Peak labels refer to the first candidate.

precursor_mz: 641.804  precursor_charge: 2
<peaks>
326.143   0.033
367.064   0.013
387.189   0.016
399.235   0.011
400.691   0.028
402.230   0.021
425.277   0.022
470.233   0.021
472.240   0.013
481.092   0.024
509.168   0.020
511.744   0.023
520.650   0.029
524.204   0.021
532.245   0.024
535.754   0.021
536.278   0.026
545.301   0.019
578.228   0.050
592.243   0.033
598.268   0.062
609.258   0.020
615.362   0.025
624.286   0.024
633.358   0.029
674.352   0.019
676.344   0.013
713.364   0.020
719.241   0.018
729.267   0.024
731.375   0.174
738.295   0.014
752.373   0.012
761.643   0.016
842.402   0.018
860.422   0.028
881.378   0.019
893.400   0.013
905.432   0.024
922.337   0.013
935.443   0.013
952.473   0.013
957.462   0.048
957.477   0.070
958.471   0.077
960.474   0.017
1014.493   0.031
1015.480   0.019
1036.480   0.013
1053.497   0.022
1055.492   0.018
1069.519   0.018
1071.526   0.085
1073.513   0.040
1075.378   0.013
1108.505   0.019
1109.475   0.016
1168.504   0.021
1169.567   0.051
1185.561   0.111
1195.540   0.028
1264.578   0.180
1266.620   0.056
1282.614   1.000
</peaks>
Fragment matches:
1282.614,precursor
731.375,y6
1185.561,y11
1071.526,y10
957.462,y8
592.243,b7-NH3
326.143,b4
1014.493,y9
860.422,y7
1053.497,y10-H2O
470.233,y8-H2O(2+)
1168.504,y11-NH3
609.258,b7
713.364,y6-H2O
545.301,y4
674.352,y5
1108.505,b11
842.402,y7-H2O
738.295,b8
399.235,y3-NH3
Proposed peptide: PNGGPEGEEQIR
Certainty: 99%
Theoretical neutral mass: 1281.5949 Da
Intensity explained: 58%
Bonds covered: 9 of 11
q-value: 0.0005
Protein match: Vinculin (VCL, P18206)
Protein positions: 398-409
Organism: Homo sapiens
Precursor neutral mass: 1281.593 Da
Peptide ends: one end was not made by the enzyme
Order taken from the database: E9-I11

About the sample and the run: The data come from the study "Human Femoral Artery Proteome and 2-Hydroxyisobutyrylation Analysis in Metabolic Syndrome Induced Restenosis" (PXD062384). Origin (species): Homo sapiens. Protein digestion was performed with trypsin. Acquired on timsTOF Pro. Fragment m/z values are singly charged equivalents where a charge could be assigned, and as recorded otherwise.